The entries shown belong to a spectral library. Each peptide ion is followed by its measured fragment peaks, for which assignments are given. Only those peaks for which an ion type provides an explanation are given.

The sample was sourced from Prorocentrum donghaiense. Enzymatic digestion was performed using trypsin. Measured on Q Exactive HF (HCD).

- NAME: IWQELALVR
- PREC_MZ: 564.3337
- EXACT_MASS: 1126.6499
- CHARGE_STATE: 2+
101.071|196 Imm-Q
159.091|451 Imm-W
175.118|410 y1+
257.157|59 y2-NH3+
258.107|44 internal-QE
272.174|547 a2+
274.185|78 y2+
300.169|243 b2+
387.269|41 y3+
458.306|182 y4+
571.388|263 y5+
700.431|470 y6+
810.480|68 y7-H2O+
811.462|265 y7-NH3+
828.492|999 y7+
1014.558|185 y8+
Probability correct: 0.99

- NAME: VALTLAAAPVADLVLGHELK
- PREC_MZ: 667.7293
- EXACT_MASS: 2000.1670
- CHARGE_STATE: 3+
110.071|80 Imm-H
129.102|185 y1-H2O+
130.086|40 y1-NH3+
143.117|518 a2+
147.113|187 y1+
171.112|999 b2+
214.118|137 internal-AAA
240.134|63 internal-AAP
256.165|335 internal-LAA
260.198|119 y2+
268.165|494 internal-APV
284.197|181 b3+
286.175|379 internal-ALT
311.170|31 internal-AAAP
324.129|68 internal-GHE
327.202|76 internal-LAAA
339.202|153 internal-AAPV
357.212|185 internal-TLAA
367.234|277 b4-H2O+
371.226|40 y3-H2O+
383.189|215 internal-PVAD
385.243|203 b4+
389.237|73 y3+
437.213|85 internal-LGHE
480.314|28 b5-H2O+
496.274|32 internal-PVADL
526.294|81 y4+
583.318|346 y5+
595.344|106 internal-PVADLV
645.869|109 y12++
646.376|131 y12++ 13C
693.429|40 b8-H2O+
696.401|367 y6+
795.469|213 y7+
908.551|156 y8+
1023.577|201 y9+
1094.617|371 y10+
1193.683|101 y11+
1290.737|579 y12+
1361.768|91 y13+
Probability correct: 0.99

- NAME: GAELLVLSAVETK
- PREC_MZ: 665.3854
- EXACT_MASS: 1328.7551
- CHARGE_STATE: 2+
101.071|500 a2+
102.055|396 Imm-E
129.066|933 b2+
129.102|286 y1-H2O+
130.086|107 y1-NH3+
143.118|91 internal-AV-CO
147.112|238 y1+
159.078|55 internal-SA
171.112|227 internal-AV
173.091|66 internal-AE-CO
173.129|71 internal-LS-CO
185.164|103 internal-LV-CO
199.179|81 internal-LL-CO
201.087|339 internal-AE
201.123|82 internal-LS
213.159|116 internal-LV
215.139|89 internal-EL-CO
227.175|67 internal-LL
229.118|75 internal-VE
230.114|56 a3+
243.133|185 internal-EL
248.160|289 y2+
258.108|999 b3+
272.160|45 internal-LSA
343.194|79 a4+
359.191|221 y3-H2O+
371.189|521 b4+
377.204|194 y3+
456.280|70 a5+
476.267|101 y4+
484.276|118 b5+
547.305|110 y5+
583.345|57 b6+
634.336|535 y6+
747.422|544 y7+
846.491|595 y8+
959.585|380 y9+
1072.646|51 y10+
Probability correct: 0.99

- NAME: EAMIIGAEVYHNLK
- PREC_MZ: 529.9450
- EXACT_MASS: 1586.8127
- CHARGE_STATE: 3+
101.071|415 internal-GA-CO
102.055|512 a1+
104.053|999 Imm-M
110.072|287 Imm-H
129.066|503 internal-GA
129.102|353 y1-H2O+
130.086|292 y1-NH3+
136.075|201 Imm-Y
143.117|49 internal-IG-CO
147.112|292 y1+
171.112|351 internal-IG
173.092|698 a2+
183.076|208 b2-H2O+
199.180|425 internal-II-CO
201.087|648 b2+
201.122|217 internal-EV-CO
203.084|68 internal-AM
217.137|676 internal-MI-CO
227.174|62 internal-II
229.120|110 internal-EV
242.149|172 internal-IGA
245.130|190 internal-MI
252.109|100 internal-HN
258.108|278 internal-GAE
260.197|78 y2+
284.198|54 internal-IIG
301.129|69 internal-YH
314.115|390 b3-H2O+
332.126|102 b3+
357.174|50 internal-GAEV
371.192|53 internal-IGAE
374.239|241 y3+
427.199|67 b4-H2O+
511.298|363 y4+
528.251|89 internal-YHNL
674.362|532 y5+
773.426|270 y6+
902.472|223 y7+
1030.526|406 y9+
Probability correct: 0.99

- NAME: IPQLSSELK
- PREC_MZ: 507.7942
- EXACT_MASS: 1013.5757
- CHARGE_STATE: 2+
101.071|161 Imm-Q
129.102|572 y1-H2O+
130.086|433 y1-NH3+
147.113|598 y1+
183.149|136 a2+
198.123|151 internal-PQ-CO
211.144|117 b2+
226.118|999 internal-PQ
260.195|690 y2+
339.202|193 b3+
563.299|519 y5+
642.307|90 internal-PQLSSE
676.389|877 y6+
786.437|84 y7-H2O+
787.421|327 y7-NH3+
804.443|501 y7+
901.495|337 y8+
Probability correct: 0.99